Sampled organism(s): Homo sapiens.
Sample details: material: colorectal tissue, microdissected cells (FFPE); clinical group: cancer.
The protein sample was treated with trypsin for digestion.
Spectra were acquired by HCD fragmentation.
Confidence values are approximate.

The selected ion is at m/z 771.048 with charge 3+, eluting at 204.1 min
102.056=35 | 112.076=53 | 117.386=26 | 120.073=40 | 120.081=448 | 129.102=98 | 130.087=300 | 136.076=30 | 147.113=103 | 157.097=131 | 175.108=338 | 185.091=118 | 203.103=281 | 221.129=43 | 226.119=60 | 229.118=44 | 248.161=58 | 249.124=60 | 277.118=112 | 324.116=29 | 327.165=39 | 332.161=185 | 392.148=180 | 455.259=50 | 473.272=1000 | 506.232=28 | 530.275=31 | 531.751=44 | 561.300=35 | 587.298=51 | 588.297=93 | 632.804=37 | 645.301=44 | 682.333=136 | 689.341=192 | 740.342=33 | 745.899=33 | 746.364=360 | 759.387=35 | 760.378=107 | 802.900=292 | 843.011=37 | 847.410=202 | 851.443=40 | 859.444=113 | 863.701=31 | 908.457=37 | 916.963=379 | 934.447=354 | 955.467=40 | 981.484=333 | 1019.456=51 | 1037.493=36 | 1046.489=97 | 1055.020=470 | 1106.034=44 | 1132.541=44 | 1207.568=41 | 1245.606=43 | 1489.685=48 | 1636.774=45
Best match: TTFEDLIQRC[+57.0215]LSSATDPQTK
Confidence: 0.99
Mods: carbamidomethylation on C10
Formula: C97H159N27O36S
Matched intensity: 86%
Bond coverage: 17 of 19
Species: Homo sapiens
Measured neutral mass: 2310.122 Da
Fragment matches:
102.056=35 Imm-E | 112.076=53 ? | 117.386=26 ? | 120.073=40 ? | 120.081=448 Imm-F | 129.102=98 y1-H2O+ | 130.087=300 y1-NH3+ | 136.076=30 ? | 147.113=103 y1+ | 157.097=131 ? | 175.108=338 a2+ | 185.091=118 b2-H2O+ | 203.103=281 b2+ | 221.129=43 int. TF-CO | 226.119=60 int. PQ | 229.118=44 int. DL | 248.161=58 y2+ | 249.124=60 int. TF | 277.118=112 int. FE | 324.116=29 ? | 327.165=39 int. PQT | 332.161=185 b3-H2O+ | 392.148=180 int. FED | 455.259=50 y4-H2O+ | 473.272=1000 y4+ | 506.232=28 ? | 530.275=31 ? | 531.751=44 ? | 561.300=35 ? | 587.298=51 ? | 588.297=93 y5+ | 632.804=37 b10++ | 645.301=44 ? | 682.333=136 y12++ | 689.341=192 y6+ | 740.342=33 ? | 745.899=33 ? | 746.364=360 y13++ | 759.387=35 ? | 760.378=107 y7+ | 802.900=292 y14++ | 843.011=37 ? | 847.410=202 y8+ | 851.443=40 ? | 859.444=113 y15++ | 863.701=31 ? | 908.457=37 y16-NH3++ | 916.963=379 y16++ | 934.447=354 y9+ | 955.467=40 ? | 981.484=333 y17++ | 1019.456=51 ? | 1037.493=36 ? | 1046.489=97 y18-NH3++ | 1055.020=470 y18++ | 1106.034=44 ? | 1132.541=44 ? | 1207.568=41 y11+ | 1245.606=43 ? | 1489.685=48 ? | 1636.774=45 ?